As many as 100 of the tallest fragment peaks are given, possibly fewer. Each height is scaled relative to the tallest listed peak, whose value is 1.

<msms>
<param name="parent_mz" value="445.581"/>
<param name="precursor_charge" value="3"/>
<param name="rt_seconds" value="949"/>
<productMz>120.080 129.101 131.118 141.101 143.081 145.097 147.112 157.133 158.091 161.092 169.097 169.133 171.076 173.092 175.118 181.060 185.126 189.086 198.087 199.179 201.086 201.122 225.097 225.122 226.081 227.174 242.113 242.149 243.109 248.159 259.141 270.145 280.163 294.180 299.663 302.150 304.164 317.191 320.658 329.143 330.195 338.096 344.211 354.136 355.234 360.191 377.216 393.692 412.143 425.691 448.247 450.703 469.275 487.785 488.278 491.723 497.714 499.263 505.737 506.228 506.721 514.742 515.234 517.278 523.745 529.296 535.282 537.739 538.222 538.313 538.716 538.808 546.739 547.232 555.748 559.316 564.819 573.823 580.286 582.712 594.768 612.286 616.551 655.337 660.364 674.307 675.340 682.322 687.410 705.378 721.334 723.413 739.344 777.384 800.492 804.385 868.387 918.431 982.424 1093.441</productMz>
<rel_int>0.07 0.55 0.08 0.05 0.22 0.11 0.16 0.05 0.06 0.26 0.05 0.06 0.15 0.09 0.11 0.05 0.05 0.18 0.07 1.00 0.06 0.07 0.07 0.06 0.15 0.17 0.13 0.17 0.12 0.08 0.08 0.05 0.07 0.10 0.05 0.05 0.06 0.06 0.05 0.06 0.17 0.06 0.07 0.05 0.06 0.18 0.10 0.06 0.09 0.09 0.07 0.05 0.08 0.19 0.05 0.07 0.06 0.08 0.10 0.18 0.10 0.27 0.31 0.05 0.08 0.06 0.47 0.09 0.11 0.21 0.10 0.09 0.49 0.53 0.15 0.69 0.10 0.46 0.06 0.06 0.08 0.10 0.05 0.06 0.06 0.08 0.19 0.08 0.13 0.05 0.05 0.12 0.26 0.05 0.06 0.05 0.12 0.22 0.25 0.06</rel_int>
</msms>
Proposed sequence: STATSSLKPSVTR [high]
Molecular formula: C55H99N17O21 | Explained intensity: 21% | Observed mass: 1333.721 Da
Fragment ions: 175.118 (y1); 559.316 (y5); 280.163 (y5²⁺); 687.410 (y6); 344.211 (y6²⁺); 800.492 (y7); 487.785 (y9²⁺); 573.823 (y11²⁺); 189.086 (b2); 158.091 (y1-NH3); 259.141 (y2-NH3); 529.296 (y10-H2O²⁺); 564.819 (y11-H2O²⁺); 171.076 (b2-H2O); 242.113 (b3-H2O); 161.092 (a2)

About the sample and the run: The biological source of the sample is Caenorhabditis elegans. Experimental condition: material: embryos; treatment: heat stress (26 °C); extract: GFP-Trap immunoprecipitation. Proteolysis: trypsin. These are HCD spectra acquired on Orbitrap Exploris 480.